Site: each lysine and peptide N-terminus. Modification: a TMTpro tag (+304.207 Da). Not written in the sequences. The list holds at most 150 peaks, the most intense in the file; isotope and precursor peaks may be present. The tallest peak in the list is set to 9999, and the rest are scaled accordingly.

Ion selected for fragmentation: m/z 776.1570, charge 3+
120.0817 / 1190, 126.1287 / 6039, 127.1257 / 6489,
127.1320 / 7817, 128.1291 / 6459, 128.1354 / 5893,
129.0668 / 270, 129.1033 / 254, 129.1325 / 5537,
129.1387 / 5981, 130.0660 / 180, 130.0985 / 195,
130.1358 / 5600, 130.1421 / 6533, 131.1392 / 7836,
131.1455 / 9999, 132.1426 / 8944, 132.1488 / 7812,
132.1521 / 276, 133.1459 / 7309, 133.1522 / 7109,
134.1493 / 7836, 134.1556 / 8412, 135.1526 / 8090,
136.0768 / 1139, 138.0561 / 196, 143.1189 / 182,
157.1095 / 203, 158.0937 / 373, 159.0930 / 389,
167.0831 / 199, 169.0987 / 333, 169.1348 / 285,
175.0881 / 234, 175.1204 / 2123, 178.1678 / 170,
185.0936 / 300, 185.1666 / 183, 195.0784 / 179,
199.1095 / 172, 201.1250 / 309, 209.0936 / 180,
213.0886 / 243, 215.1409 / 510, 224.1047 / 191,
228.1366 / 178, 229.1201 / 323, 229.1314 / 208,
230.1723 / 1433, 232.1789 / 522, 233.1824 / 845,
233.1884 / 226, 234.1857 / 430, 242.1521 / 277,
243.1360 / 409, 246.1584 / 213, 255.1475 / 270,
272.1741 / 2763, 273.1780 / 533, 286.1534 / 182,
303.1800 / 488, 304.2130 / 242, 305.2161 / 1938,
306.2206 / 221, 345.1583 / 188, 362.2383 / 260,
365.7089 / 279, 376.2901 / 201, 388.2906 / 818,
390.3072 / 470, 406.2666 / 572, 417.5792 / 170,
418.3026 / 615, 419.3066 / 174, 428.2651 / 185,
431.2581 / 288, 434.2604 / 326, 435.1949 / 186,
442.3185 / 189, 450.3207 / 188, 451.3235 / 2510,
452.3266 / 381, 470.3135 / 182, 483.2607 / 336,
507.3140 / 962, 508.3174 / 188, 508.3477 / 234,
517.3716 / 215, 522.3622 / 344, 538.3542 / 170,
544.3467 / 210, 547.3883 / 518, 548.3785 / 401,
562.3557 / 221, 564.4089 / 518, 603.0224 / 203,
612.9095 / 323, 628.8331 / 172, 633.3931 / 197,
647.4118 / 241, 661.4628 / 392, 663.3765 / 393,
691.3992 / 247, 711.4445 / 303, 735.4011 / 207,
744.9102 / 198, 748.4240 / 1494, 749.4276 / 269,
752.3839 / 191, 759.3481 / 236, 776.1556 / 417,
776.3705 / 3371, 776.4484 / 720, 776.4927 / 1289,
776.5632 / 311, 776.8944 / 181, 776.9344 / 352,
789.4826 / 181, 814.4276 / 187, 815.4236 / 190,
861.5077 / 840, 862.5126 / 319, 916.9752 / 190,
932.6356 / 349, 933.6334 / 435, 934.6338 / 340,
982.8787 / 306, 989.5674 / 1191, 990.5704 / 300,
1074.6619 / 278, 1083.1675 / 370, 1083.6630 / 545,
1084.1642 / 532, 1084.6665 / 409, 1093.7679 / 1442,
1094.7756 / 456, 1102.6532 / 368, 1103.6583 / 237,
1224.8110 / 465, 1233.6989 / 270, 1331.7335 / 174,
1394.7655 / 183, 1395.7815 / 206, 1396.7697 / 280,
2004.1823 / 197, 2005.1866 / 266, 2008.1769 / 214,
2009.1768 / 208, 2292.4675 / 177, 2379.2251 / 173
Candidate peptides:
- TTPSGLQIMPLKK [firm, 99%]
Modified residues: only the fixed ones
Molecular formula: C87[13C]21H187N19[15N]6O27S
Theoretical neutral mass: 2325.4276 Da
Precursor error: +9.3 ppm
Share of listed intensity explained: 78%
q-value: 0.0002
Protein match: Chromodomain Y-like protein 2 (Cdyl2, Q9D5D8)
Organism: Mus musculus
Identified fragments:
mz,ion
451.3235,y1+
442.3185,y2++
1093.7679,y4+
547.3883,y4++
1224.8110,y5+
612.9095,y5++
406.2666,b1+
507.3140,b2+
691.3992,b4+
748.4240,b5+
861.5077,b6+
989.5674,b7+
1102.6532,b8+
1233.6989,b9+
1074.6619,a8+
776.1556,parent+++
483.2607,int(PSGLQ)
305.2161,cleaved tag
126.1287,tag reporter
127.1257,tag reporter
127.1320,tag reporter
128.1291,tag reporter
128.1354,tag reporter
129.1325,tag reporter
129.1387,tag reporter
130.1358,tag reporter
130.1421,tag reporter
131.1392,tag reporter
131.1455,tag reporter
132.1426,tag reporter
132.1488,tag reporter
132.1521,tag reporter
133.1459,tag reporter
133.1522,tag reporter
134.1493,tag reporter
134.1556,tag reporter
135.1526,tag reporter
306.2206,cleaved tag isotope
452.3266,y1+ isotope
508.3174,b2+ isotope
749.4276,b5+ isotope
862.5126,b6+ isotope
990.5704,b7+ isotope
1094.7756,y4+ isotope
1103.6583,b8+ isotope

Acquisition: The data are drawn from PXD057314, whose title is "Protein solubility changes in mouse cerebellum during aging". Taxon: Mus musculus. The study examines how protein solubility in mouse cerebellum changes with age, profiling soluble and insoluble (insolubilome) tissue fractions. Samples were pooled in one 18-plex TMT set, and each run is one basic pH reverse phase fraction of that pooled mix. Recorded for this sample: run type: fraction series; material: cerebellum; fraction: 42. Cleaved with trypsin. Instrument: Orbitrap Exploris 480 (fragmentation by HCD).